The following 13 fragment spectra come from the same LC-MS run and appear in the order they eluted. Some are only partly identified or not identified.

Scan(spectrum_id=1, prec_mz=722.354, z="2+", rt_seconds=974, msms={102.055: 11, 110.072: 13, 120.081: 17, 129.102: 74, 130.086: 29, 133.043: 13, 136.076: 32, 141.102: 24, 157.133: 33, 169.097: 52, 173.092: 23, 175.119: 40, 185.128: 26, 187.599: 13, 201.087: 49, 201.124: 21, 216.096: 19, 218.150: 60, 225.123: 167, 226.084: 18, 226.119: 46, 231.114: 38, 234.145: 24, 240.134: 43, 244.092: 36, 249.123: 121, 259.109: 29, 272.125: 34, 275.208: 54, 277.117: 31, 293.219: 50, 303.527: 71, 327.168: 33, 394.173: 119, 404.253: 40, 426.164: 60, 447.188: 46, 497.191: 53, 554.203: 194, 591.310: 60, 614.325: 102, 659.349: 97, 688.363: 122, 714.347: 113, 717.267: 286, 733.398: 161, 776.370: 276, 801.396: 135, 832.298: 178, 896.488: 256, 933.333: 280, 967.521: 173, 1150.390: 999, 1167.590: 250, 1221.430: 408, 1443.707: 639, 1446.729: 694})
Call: EFAEAYTEVEKK
How sure: secure
Could also be: none
What each peak is: {"102.055": "a1+", "120.081": "imm. F", "129.102": "y1-H2O+", "130.086": "y1-NH3+", "136.076": "imm. Y", "249.123": "a2+", "259.109": "b2-H2O+", "275.208": "y2+", "277.117": "b2+", "404.253": "y3+", "733.398": "y6+", "896.488": "y7+", "967.521": "y8+", "1167.590": "y10+", "1443.707": "prec+"}

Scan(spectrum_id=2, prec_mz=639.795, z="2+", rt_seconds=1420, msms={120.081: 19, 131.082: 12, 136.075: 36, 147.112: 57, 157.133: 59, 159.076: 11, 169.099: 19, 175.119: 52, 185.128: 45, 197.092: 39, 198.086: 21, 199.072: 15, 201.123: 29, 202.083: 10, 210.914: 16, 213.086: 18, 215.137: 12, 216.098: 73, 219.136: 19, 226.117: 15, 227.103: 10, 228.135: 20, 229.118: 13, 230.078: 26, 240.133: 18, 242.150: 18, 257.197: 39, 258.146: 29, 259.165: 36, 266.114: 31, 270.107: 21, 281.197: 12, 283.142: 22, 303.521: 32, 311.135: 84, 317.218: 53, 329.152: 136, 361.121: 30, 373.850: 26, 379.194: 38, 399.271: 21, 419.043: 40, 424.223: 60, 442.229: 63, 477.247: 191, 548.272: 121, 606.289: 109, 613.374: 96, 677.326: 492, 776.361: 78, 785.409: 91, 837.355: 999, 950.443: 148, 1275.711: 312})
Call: [Acetyl]-ATNLC[Carbamidomethyl]AEC[Carbamidomethyl]GIK
How sure: secure
Could also be: none
What each peak is: {"147.112": "y1+", "197.092": "b2-H2O+", "198.086": "internal TN-H2O", "216.098": "internal TN", "228.135": "internal NL", "311.135": "b3-H2O+", "317.218": "y3+", "424.223": "b4-H2O+", "442.229": "b4+", "477.247": "y4+", "606.289": "y5+", "677.326": "y6+", "837.355": "y7+", "950.443": "y8+"}

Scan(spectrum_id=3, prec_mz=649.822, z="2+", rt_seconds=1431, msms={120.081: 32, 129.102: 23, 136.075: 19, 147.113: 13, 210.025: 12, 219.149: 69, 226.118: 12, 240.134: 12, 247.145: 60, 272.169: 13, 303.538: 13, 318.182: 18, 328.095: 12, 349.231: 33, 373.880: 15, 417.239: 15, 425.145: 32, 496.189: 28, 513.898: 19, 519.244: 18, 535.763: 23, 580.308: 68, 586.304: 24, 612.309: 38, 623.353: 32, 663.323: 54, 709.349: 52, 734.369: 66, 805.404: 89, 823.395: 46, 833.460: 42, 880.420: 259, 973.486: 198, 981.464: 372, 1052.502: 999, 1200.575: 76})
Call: VFATGNEYLER
How sure: secure
Could also be: none
What each peak is: {"120.081": "imm. F", "136.075": "imm. Y", "219.149": "a2+", "247.145": "b2+", "318.182": "b3+", "580.308": "y4+", "709.349": "y5+", "823.395": "y6+", "880.420": "y7+", "981.464": "y8+", "1052.502": "y9+"}

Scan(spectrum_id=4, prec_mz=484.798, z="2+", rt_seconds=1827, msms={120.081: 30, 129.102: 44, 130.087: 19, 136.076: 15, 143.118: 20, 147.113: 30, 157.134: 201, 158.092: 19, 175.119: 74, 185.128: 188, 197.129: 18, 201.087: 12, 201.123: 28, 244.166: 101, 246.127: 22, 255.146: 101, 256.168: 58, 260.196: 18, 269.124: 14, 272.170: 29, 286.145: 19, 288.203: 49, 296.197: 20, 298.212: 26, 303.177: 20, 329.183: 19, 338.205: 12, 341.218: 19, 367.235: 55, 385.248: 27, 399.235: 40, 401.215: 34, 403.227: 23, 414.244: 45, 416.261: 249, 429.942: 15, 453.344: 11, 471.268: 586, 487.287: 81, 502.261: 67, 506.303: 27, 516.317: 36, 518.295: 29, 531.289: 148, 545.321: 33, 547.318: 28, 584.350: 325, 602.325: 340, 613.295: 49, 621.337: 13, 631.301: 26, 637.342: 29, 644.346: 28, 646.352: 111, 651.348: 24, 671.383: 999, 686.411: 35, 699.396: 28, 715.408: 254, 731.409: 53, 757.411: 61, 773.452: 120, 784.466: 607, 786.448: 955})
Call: ALLSAPGIAR
How sure: uncertain
Could also be: ALLASPGIAR (outside chance)
The peaks leave doubt about the order of one residue pair.
What each peak is, taking the likeliest candidate: {"157.134": "a2+", "158.092": "y1-NH3+", "175.119": "y1+", "185.128": "b2+", "201.123": "internal LS", "298.212": "b3+", "367.235": "b4-H2O+", "385.248": "b4+", "399.235": "y4-NH3+", "416.261": "y4+", "584.350": "y6+", "671.383": "y7+", "784.466": "y8+"}

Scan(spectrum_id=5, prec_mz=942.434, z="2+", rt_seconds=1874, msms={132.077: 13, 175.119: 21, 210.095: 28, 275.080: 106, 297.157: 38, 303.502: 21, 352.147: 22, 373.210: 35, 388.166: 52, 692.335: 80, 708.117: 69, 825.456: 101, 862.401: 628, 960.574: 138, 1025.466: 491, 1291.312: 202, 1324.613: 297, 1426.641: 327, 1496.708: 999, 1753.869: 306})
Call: NC[Carbamidomethyl]IATGELYPC[Carbamidomethyl]ETTVR
How sure: probable
Could also be: none
What each peak is: {"175.119": "y1+", "275.080": "b2+", "388.166": "b3+", "862.401": "y7+", "1025.466": "y8+", "1324.613": "y11+", "1496.708": "y13+"}

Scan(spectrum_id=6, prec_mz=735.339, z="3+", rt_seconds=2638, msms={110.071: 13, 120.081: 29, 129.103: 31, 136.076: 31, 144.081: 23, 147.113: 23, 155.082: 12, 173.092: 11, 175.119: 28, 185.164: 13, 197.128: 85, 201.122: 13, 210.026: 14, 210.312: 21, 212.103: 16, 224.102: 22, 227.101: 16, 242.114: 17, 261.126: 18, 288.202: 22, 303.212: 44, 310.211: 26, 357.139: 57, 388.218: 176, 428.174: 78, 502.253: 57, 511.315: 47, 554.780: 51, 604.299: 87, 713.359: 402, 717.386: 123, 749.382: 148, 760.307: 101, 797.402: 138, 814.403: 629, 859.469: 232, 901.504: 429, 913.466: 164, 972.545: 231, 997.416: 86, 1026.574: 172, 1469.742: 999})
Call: GTTAYC[Carbamidomethyl]FETM[Oxidation]LVTPNNPGSK
How sure: probable
Could also be: none
What each peak is: {"120.081": "imm. F", "129.103": "y1-H2O+", "136.076": "imm. Y", "147.113": "y1+", "242.114": "b3-H2O+", "388.218": "y4+", "502.253": "y5+", "713.359": "y7+", "814.403": "y8+", "913.466": "y9+", "1026.574": "y10+"}

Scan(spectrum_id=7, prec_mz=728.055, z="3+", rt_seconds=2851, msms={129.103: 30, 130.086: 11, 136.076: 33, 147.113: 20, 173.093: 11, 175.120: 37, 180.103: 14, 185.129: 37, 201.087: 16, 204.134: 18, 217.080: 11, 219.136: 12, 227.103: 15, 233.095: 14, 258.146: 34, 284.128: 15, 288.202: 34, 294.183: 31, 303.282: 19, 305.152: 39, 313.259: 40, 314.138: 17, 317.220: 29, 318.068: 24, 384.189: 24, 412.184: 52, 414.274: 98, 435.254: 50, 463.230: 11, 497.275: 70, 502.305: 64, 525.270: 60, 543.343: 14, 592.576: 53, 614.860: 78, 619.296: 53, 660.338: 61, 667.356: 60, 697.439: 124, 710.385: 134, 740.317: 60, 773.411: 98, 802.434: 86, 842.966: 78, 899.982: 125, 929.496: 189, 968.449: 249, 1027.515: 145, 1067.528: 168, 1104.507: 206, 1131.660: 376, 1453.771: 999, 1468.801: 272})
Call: ALAEDTLPAGLRGDPAGYPIGK
How sure: probable
Could also be: none
What each peak is: {"129.103": "y1-H2O+", "130.086": "y1-NH3+", "136.076": "imm. Y", "147.113": "y1+", "185.129": "b2+", "204.134": "y2+", "317.220": "y3+", "414.274": "y4+", "802.434": "y8+", "1468.801": "y15+"}

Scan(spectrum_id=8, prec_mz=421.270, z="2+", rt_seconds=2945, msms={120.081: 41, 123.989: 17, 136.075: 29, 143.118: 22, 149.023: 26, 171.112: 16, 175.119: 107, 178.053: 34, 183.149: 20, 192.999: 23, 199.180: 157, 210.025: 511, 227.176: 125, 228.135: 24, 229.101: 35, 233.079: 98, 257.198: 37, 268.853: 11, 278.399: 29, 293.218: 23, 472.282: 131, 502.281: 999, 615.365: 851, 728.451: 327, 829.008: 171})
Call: LLLPMVR
How sure: probable
Could also be: none
What each peak is: {"175.119": "y1+", "199.180": "a2+", "227.176": "b2+", "229.101": "internal PM", "502.281": "y4+", "615.365": "y5+", "728.451": "y6+"}

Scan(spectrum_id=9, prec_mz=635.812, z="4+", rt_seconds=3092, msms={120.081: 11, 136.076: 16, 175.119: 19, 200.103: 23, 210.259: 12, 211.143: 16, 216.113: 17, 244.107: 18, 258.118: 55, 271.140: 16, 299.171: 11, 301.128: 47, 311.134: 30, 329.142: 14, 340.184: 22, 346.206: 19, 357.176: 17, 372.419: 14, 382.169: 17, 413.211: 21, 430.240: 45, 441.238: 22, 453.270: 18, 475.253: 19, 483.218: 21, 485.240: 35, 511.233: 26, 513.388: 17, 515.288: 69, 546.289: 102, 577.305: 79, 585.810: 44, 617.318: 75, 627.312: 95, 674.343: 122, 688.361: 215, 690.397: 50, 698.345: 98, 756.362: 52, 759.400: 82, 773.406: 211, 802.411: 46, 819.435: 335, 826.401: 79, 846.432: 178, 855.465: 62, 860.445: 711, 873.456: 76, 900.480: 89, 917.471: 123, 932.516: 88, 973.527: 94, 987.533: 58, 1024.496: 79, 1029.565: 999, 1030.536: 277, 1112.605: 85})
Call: AGEVQAAAAGAAEQAQAQASAAAAEAQK
How sure: probable
Could also be: none
What each peak is: {"200.103": "internal AAG", "271.140": "internal QAA", "299.171": "internal VQA", "346.206": "y3+", "357.176": "b4+", "475.253": "y4+", "485.240": "b5+", "546.289": "y5+", "617.318": "y6+", "627.312": "b7+", "688.361": "y7+", "698.345": "b8+", "759.400": "y8+", "826.401": "b10+", "846.432": "y9+", "917.471": "y10+"}

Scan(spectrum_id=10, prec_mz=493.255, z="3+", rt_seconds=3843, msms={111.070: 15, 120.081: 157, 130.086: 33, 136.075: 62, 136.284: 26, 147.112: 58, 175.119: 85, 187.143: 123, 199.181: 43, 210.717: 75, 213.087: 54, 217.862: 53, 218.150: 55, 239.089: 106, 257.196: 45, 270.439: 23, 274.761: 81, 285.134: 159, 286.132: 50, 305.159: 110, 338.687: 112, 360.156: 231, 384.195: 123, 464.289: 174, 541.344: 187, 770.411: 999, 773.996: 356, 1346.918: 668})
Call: FHVSMSLPDFVAK
How sure: probable
Could also be: none
What each peak is: {"120.081": "imm. F", "130.086": "y1-NH3+", "147.112": "y1+", "218.150": "y2+", "285.134": "b2+", "338.687": "y6++", "464.289": "y4+"}

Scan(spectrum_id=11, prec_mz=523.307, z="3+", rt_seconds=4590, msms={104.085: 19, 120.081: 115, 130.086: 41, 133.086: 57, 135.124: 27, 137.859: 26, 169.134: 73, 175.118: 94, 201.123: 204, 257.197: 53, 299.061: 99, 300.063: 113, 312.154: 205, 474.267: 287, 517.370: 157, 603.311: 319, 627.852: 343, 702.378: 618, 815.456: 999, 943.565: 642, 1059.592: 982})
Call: SLLPVDKLVEAVER
How sure: secure
Could also be: none
What each peak is: {"175.118": "y1+", "201.123": "b2+", "312.154": "internal PVD", "474.267": "y4+", "603.311": "y5+", "627.852": "y11++", "702.378": "y6+", "815.456": "y7+", "943.565": "y8+"}

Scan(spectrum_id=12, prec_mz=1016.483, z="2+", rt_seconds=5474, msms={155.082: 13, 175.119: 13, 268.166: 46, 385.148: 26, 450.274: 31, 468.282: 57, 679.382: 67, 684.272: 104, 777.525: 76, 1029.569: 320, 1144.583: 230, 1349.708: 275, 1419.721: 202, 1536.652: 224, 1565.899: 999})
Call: [Gln->pyro-Glu]-QLC[Carbamidomethyl]NNAGFDATDVLNQLR
How sure: probable
Could also be: none
What each peak is: {"175.119": "y1+", "385.148": "b3+", "684.272": "b6+", "1029.569": "y9+", "1144.583": "y10+", "1419.721": "y13+"}

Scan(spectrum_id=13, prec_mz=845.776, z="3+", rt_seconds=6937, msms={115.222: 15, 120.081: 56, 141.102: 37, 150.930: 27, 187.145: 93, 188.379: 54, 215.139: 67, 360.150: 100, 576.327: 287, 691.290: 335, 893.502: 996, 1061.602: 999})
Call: TLPGVTAPFDNVFDPAGFLATASVK
How sure: uncertain
Could also be: none
What each peak is: {"120.081": "imm. F", "187.145": "a2+", "215.139": "b2+", "576.327": "y6+", "893.502": "y9+", "1061.602": "y11+"}

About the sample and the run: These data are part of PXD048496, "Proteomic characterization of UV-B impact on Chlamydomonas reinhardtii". Organism: Chlamydomonas reinhardtii. Digest: trypsin. The data come from Q Exactive HF.